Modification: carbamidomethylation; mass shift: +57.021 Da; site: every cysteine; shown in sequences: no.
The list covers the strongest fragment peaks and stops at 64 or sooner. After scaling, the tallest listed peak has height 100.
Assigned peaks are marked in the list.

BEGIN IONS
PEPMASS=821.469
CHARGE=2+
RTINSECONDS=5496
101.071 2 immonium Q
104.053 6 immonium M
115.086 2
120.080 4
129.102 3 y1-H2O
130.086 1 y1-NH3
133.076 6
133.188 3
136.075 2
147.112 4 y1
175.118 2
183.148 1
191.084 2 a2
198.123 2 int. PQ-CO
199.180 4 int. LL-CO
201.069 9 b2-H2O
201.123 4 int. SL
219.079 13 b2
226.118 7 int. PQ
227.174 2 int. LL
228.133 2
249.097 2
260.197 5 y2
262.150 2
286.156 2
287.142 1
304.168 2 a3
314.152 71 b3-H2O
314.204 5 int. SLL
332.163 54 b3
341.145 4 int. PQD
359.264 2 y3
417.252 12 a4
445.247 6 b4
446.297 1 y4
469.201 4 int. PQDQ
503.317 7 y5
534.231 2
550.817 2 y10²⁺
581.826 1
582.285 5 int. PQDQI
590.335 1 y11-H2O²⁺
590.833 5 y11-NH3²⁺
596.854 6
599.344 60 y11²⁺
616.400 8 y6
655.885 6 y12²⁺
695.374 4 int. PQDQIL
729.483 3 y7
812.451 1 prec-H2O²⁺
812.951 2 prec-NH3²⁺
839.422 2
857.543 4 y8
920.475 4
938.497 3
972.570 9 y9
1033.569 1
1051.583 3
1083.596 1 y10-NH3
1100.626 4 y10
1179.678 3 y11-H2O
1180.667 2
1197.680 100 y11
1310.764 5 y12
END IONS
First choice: MSLLPQDQILGSVLK
Probability correct: 99%
Calculated mass: 1640.9171 Da | Explained intensity: 90% | Bond coverage: 13 of 14 | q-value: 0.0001 | Precursor neutral mass: 1640.923 Da

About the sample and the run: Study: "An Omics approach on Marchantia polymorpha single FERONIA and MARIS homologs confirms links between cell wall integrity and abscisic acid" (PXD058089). Species sampled: Marchantia polymorpha. Sample conditions: run type: fraction series; material: thallus with rhizoids; pooled conditions: Tak-1, Tak-2, Mpfer-1, Mpmri-1; extract: strong cation exchange fractionation; fraction: SCX fraction 7. Protease for the digest: trypsin. MS2 spectra: HCD, acquired on Q Exactive Plus.